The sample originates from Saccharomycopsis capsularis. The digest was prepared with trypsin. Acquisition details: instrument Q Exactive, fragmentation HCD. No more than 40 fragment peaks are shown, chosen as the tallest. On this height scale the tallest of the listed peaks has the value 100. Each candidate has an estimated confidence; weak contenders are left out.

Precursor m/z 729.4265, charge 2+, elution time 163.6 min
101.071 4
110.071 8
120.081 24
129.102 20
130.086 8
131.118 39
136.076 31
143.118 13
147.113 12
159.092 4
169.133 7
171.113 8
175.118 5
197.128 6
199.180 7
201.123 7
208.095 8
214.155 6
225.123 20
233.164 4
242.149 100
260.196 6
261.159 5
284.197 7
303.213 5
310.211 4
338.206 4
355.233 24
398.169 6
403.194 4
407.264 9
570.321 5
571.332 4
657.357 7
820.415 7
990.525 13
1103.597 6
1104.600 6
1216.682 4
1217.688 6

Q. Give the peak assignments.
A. 101.071: imm Q; 120.081: imm F; 129.102: y1-H2O; 130.086: y1-NH3; 136.076: imm Y; 143.118: LG-CO internal; 147.113: y1; 171.113: LG internal; 214.155: a2; 225.123: b2-NH3; 233.164: FL-CO internal; 242.149: b2; 260.196: y2; 261.159: FL internal; 284.197: LLG internal; 338.206: b3-NH3; 355.233: b3; 398.169: SYF internal; 407.264: y3; 570.321: y4; 657.357: y5; 820.415: y6; 990.525: y8; 1103.597: y9; 1104.600: y9 iso1; 1216.682: y10; 1217.688: y10 iso1

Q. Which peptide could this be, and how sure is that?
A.
1. LQLLGLYSYFLK (99%)